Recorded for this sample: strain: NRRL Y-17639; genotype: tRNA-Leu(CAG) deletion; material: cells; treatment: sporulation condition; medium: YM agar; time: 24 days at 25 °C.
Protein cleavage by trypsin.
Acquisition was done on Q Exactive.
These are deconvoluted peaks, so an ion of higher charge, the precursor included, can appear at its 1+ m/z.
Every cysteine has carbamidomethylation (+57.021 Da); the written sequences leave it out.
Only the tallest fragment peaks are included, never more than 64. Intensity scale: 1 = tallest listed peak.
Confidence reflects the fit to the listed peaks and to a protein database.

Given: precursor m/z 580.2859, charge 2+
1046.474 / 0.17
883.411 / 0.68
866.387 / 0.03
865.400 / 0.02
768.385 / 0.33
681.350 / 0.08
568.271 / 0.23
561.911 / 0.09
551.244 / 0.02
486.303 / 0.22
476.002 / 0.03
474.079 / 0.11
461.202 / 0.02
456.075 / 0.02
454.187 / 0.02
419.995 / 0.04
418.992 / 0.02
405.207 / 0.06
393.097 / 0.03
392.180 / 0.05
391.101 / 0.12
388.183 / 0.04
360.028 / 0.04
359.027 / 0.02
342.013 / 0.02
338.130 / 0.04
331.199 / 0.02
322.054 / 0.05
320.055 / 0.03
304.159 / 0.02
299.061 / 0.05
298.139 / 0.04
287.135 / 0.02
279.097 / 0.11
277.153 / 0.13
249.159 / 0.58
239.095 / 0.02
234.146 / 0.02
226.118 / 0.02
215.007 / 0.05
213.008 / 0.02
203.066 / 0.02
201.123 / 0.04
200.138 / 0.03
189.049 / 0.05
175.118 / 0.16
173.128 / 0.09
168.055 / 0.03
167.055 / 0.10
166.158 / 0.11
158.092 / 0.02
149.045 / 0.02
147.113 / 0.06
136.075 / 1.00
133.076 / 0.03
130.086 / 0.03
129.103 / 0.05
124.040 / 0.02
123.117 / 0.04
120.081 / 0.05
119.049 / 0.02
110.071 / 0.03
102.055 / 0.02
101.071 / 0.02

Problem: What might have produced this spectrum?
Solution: LYDSIYTER (firm, 99%)

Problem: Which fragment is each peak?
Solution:
y1 175.12
y2 304.16
y3 405.21
y4 568.27
y5 681.35
y6 768.39
y7 883.41
y8 1046.47
b2 277.15
b3 392.18
y1-NH3 158.09
y2-NH3 287.14
y3-NH3 388.18
y4-NH3 551.24
y7-H2O 865.40
y7-NH3 866.39
b4-H2O 461.20
a2 249.16
SI-CO internal 173.13
SI internal 201.12
DS internal 203.07
YD internal 279.10
imm(E) 102.06
imm(Y) 136.08